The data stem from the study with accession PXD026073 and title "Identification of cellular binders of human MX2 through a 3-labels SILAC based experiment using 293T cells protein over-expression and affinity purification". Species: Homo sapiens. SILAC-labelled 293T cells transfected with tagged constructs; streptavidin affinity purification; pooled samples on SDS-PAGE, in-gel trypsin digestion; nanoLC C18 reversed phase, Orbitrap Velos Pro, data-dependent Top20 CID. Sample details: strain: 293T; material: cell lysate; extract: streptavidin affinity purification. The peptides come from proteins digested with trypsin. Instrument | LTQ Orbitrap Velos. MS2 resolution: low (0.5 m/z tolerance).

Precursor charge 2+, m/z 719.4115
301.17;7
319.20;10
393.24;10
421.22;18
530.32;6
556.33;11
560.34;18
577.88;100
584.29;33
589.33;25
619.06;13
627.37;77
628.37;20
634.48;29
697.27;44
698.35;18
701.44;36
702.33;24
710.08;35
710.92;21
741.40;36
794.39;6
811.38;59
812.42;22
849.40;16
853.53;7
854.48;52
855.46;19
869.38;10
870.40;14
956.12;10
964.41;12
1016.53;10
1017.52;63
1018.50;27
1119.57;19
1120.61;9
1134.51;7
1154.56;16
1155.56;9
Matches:
* VAIHYINPPNPAK(+4) | 0.99
Modifications: a SILAC label on K13
Chemical formula: C67H100[2H]4N18O17
Monoisotopic mass: 1436.8078 Da
Precursor error: +0.5 ppm
Share of listed intensity explained: 79%
Bond coverage: 8 of 12
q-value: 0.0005
Source protein: mRNA export factor RAE1 (RAE1, P78406)
Measured neutral mass: 1436.808 Da
Stretches of unproven order: V1-A2, P9-N10, P11-K13
Fragment matches: 319.20 (y3), 530.32 (y5), 627.37 (y6), 741.40 (y7), 854.48 (y8), 1017.52 (y9), 1154.56 (y10), 577.88 (y10 2+), 634.48 (y11 2+), 421.22 (b4), 584.29 (b5), 697.27 (b6), 811.38 (b7), 1119.57 (b10), 560.34 (b10 2+), 301.17 (y3-H2O), 794.39 (b7-NH3), 393.24 (a4), 556.33 (a5), 710.08 (parent-H2O 2+), 628.37 (y6 isotope), 698.35 (b6 isotope), 812.42 (b7 isotope), 855.46 (y8 isotope), 1018.50 (y9 isotope), 1120.61 (b10 isotope), 1155.56 (y10 isotope)